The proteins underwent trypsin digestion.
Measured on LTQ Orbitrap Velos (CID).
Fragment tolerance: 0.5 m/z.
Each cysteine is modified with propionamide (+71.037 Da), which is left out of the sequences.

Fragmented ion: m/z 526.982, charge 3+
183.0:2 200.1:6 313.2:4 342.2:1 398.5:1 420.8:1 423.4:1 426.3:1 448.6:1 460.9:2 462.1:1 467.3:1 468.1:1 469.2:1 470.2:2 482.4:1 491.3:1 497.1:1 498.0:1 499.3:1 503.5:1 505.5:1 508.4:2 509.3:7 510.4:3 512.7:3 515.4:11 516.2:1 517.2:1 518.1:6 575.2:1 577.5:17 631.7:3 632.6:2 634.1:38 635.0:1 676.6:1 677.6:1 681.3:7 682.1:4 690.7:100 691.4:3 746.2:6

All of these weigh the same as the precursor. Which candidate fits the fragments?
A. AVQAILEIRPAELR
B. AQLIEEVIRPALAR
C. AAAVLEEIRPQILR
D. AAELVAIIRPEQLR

AQLIEEVIRPALAR (B).

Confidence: 99%
Peaks accounted for: 512.7 = y(9)²⁺; 577.5 = y(10)²⁺; 634.1 = y(11)²⁺; 690.7 = y(12)²⁺; 200.1 = b(2); 313.2 = b(3); 509.3 = y(5)-H2O